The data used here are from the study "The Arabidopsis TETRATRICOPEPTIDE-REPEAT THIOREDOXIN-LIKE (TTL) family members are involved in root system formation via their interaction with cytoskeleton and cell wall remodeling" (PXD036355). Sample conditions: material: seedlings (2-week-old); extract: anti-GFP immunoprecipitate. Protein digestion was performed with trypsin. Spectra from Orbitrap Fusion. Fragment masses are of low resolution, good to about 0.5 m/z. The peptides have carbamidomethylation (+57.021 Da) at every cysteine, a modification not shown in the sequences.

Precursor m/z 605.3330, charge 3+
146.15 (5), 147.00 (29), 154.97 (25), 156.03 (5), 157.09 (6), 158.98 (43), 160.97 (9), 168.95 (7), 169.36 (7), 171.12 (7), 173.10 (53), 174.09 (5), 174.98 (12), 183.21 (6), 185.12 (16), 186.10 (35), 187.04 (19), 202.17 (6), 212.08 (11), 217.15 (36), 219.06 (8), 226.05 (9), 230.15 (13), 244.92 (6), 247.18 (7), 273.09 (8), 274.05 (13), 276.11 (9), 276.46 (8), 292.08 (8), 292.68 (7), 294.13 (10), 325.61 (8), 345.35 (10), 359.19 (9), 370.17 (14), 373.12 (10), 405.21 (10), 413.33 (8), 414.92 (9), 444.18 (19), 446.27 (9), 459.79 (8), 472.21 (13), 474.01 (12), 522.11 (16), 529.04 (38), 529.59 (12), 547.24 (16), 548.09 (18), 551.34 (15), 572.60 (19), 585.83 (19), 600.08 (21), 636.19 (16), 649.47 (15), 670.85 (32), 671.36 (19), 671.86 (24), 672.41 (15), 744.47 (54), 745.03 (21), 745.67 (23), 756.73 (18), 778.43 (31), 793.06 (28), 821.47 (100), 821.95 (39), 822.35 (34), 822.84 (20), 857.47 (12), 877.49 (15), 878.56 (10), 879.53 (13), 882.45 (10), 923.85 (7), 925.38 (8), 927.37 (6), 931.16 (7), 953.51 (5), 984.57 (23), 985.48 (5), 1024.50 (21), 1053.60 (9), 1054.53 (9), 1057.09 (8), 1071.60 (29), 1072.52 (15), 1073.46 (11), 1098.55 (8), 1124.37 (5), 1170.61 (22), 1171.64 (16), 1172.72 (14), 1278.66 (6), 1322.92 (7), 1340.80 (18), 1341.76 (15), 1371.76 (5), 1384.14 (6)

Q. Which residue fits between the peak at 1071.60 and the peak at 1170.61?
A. They sit 99.01 apart, and that matches valine (V) (residue mass 99.07).

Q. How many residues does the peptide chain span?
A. 17 residues in total.

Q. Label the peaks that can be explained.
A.
147.00  y1 +K
551.34  y4 +EFK
984.57  y8
1071.60  y9 +S
1170.61  y10 +V
585.83  y10^2
1340.80  y12 +GI
670.85  y12^2
744.47  y13^2 +F
793.06  y14^2 +P
529.04  y14^3
821.47  y15^2 +G
857.47  y16^2 +A
173.10  b2 +TA
230.15  b3 +G
444.18  b10^2
405.21  y3-17
1053.60  y9-18
212.08  b3-18
1098.55  b12-18
202.17  a3
446.27  a5
985.48  y8 13C
1072.52  y9 13C
1171.64  y10 13C
1341.76  y12 13C

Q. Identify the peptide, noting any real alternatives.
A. TAGPFGIVSGTKFEFKK
Certainty: very strong, 99%

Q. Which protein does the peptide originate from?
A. Jacalin-related lectin 34 (JAL34, O04310), residues 507 to 523 (not unique: other genes encoding it, 3).